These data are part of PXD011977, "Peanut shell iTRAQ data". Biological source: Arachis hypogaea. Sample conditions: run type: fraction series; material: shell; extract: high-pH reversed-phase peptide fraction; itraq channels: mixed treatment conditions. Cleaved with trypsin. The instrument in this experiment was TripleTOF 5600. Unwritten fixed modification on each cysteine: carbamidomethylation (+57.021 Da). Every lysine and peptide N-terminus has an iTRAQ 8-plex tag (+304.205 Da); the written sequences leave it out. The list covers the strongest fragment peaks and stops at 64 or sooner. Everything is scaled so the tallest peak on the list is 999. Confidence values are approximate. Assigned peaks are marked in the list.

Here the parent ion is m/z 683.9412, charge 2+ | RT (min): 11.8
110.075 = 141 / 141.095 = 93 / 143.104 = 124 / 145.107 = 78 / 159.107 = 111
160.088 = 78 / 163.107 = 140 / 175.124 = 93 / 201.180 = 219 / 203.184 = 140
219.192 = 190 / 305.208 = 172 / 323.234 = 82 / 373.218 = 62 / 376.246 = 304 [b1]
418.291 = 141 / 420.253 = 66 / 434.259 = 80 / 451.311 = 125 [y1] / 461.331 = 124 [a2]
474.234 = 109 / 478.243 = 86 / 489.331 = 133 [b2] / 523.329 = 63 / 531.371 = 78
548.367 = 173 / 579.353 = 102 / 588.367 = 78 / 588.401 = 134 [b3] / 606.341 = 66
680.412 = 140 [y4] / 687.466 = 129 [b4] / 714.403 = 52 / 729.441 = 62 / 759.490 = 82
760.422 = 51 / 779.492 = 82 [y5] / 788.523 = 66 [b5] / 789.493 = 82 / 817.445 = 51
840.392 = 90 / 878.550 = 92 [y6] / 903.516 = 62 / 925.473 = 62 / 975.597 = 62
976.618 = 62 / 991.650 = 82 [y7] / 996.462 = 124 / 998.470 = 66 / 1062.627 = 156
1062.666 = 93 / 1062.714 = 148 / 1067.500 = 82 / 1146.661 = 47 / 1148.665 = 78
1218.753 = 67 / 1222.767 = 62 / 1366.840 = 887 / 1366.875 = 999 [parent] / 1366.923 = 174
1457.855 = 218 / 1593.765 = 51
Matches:
1. AIVVTGAK 0.99
PTMs: only the fixed ones
Molecular formula: C48[13C]14H111N15[15N]2O16
Precursor mass error: -9.3 ppm
Observed mass: 1365.868 Da